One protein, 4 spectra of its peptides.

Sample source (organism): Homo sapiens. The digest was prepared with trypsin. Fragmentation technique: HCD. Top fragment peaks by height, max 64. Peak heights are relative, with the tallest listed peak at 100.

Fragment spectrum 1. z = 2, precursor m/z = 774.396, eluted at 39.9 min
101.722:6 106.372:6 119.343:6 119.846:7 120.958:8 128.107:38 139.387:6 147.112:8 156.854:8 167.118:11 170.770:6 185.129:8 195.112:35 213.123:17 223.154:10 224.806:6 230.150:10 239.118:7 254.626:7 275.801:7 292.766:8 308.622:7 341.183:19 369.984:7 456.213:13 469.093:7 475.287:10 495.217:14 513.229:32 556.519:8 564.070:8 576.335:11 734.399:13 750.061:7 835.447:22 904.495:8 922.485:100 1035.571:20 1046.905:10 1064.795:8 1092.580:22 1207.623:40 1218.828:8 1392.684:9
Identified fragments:
922.485,y9
1207.623,y12
128.107,a1
195.112,b2-H2O
513.229,b5
835.447,y8
1092.580,y11
1035.571,y10
341.183,b3
213.123,b2
495.217,b5-H2O
734.399,y7
456.213,b4
576.335,y5
475.287,y4
1392.684,y14
185.129,a2
147.112,y1
Peptide call: [Acetyl]-IGQDGISTSATTNLK
Confidence: 99%

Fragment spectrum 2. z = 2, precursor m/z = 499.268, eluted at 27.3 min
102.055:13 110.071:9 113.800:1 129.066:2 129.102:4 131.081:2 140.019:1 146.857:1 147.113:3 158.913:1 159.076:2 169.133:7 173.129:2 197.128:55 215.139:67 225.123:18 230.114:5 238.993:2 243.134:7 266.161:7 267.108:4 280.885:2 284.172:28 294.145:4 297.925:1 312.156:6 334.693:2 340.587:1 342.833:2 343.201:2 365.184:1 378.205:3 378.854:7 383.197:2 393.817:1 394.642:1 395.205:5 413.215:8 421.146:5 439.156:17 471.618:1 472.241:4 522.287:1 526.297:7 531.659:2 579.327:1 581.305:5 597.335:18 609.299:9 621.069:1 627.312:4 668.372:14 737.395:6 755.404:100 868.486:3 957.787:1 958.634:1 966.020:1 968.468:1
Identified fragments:
755.404,y7
215.139,a2
284.172,y2
225.123,b2-H2O
597.335,y5
668.372,y6
102.055,a1
110.071,Imm-H
413.215,y3
243.134,b2
266.161,y2-H2O
526.297,y4
312.156,b3-H2O
737.395,y7-H2O
395.205,y3-H2O
230.114,internal SAA
267.108,internal EH
129.102,y1-H2O
472.241,b5
378.205,y7²⁺
868.486,y8
147.113,y1
159.076,internal SA
131.081,internal SA-CO
383.197,b4-H2O
334.693,y6²⁺
579.327,y5-H2O
Peptide call: [Acetyl]-SISAALEHK
Confidence: 99%

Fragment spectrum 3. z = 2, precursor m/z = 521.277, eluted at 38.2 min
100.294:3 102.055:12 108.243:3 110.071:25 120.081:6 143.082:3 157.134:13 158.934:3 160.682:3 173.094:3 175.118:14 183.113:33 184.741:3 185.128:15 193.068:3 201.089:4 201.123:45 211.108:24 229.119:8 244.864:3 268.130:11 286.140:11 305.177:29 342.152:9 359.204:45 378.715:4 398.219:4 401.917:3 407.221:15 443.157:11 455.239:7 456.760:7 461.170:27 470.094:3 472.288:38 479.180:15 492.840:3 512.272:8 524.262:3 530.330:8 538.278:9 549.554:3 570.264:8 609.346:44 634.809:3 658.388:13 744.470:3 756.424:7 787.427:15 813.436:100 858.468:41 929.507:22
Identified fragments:
813.436,y7
201.123,a2
359.204,y3
609.346,y5
472.288,y4
305.177,y5²⁺
110.071,Imm-H
211.108,b2-H2O
407.221,y7²⁺
175.118,y1
102.055,a1
268.130,b3-H2O
286.140,b3
512.272,parent-H2O²⁺
229.119,b2
570.264,b5
455.239,internal GFHL
756.424,y6
456.760,y8²⁺
120.081,Imm-F
378.715,y6²⁺
398.219,y7-H2O²⁺
Peptide call: [Acetyl]-SVGFHLPSR
Confidence: 99%

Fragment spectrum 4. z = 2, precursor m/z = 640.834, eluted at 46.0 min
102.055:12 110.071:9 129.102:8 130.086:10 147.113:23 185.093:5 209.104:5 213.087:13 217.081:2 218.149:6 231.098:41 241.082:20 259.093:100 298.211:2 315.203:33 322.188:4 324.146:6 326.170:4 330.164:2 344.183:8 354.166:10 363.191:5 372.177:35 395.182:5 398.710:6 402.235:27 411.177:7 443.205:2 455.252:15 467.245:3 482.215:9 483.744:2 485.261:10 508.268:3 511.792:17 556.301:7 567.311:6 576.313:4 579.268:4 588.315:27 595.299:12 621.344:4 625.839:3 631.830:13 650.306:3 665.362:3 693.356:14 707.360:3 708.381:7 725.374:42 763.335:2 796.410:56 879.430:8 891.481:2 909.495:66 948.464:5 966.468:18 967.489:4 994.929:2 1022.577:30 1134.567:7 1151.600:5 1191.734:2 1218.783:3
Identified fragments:
259.093,b2
909.495,y8
796.410,y7
725.374,y6
231.098,a2
372.177,b3
315.203,y3
1022.577,y9
402.235,y4
588.315,y5
147.113,y1
241.082,b2-H2O
966.468,b8
511.792,y9²⁺
455.252,y8²⁺
693.356,b6
631.830,parent-H2O²⁺
102.055,a1
130.086,y1-NH3
354.166,b3-H2O
485.261,b4
482.215,internal AHWS
110.071,Imm-H
129.102,y1-H2O
344.183,a3
879.430,b7
411.177,internal HWS
1134.567,b10
556.301,b5
398.710,y7²⁺
324.146,internal HW
218.149,y2
567.311,y10-H2O²⁺
395.182,internal AHW
363.191,y6²⁺
948.464,b8-H2O
209.104,internal AH
185.093,internal SP
576.313,y10²⁺
322.188,internal LAH
665.362,a6
508.268,internal LAHW
707.360,y6-H2O
467.245,b4-H2O
298.211,internal ILA
891.481,y8-H2O
Peptide call: [Acetyl]-SEILAHWSPAK
Confidence: 99%

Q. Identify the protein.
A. Apolipoprotein B-100 (APOB, P04114).